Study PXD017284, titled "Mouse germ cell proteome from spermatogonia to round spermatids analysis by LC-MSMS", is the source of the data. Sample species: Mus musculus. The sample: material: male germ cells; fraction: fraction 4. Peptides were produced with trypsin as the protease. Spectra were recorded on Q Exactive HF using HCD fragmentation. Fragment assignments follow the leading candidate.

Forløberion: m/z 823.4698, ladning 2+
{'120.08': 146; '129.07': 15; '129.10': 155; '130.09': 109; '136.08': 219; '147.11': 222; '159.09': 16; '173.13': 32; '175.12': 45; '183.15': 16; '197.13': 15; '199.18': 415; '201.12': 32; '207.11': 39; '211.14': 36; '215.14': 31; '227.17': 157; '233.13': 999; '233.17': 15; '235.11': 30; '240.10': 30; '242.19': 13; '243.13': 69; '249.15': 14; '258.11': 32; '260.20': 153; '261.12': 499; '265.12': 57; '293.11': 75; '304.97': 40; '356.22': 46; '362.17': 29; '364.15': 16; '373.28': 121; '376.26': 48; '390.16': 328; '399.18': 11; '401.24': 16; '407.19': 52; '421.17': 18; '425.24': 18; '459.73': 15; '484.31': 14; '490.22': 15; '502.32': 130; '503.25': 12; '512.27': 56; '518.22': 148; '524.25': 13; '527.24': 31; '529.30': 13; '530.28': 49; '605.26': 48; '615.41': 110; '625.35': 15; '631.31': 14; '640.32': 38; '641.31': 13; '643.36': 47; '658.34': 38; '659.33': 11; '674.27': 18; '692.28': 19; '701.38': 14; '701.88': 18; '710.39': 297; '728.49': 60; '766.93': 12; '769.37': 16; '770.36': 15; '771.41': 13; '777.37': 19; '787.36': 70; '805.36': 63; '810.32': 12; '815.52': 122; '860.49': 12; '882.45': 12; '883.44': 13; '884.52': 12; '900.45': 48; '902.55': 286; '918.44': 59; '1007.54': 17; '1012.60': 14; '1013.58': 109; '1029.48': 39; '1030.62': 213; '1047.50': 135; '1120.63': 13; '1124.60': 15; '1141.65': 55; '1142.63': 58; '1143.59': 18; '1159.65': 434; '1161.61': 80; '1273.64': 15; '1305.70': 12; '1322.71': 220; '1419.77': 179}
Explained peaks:
| m/z | ion |
|---|---|
| 147.11 | y1 |
| 260.20 | y2 |
| 373.28 | y3 |
| 502.32 | y4 |
| 615.41 | y5 |
| 728.49 | y6 |
| 815.52 | y7 |
| 902.55 | y8 |
| 1030.62 | y9 |
| 1159.65 | y10 |
| 1322.71 | y11 |
| 1419.77 | y12 |
| 710.39 | y12++ |
| 766.93 | y13++ |
| 227.17 | b2 |
| 918.44 | b8 |
| 129.10 | y1-H2O |
| 130.09 | y1-NH3 |
| 242.19 | y2-H2O |
| 484.31 | y4-H2O |
| 1012.60 | y9-H2O |
| 1013.58 | y9-NH3 |
| 1142.63 | y10-NH3 |
| 1305.70 | y11-NH3 |
| 701.38 | y12-H2O++ |
| 701.88 | y12-NH3++ |
| 900.45 | b8-H2O |
| 199.18 | a2 |
| 173.13 | int SL-CO |
| 183.15 | int LP-CO |
| 201.12 | int SL |
| 211.14 | int LP |
| 215.14 | int LE-CO |
| 233.13 | int PY-CO |
| 240.10 | int EQ-H2O |
| 243.13 | int LE |
| 258.11 | int EQ |
| 261.12 | int PY |
| 265.12 | int YE-CO |
| 293.11 | int YE |
| 356.22 | int LLE |
| 390.16 | int PYE |
| 401.24 | int SSLL |
| 421.17 | int YEQ |
| 503.25 | int LPYE |
| 518.22 | int PYEQ |
| 605.26 | int PYEQS |
| 692.28 | int PYEQSS |
| 136.08 | imm(Y) |
Candidate sequences: {"LLPYEQSSLLELIK": "99%"}
PTMs: none; Molecular formula: C77H128N16O23; Monoisotopic mass: 1644.9338 Da; Share of listed intensity explained: 80%; Bond coverage: 13 of 13; Protein match: WASH complex subunit 4 (Washc4, Q3UMB9); Residues: 68-81; Taxon: Mus musculus; Precursor neutral mass: 1644.925 Da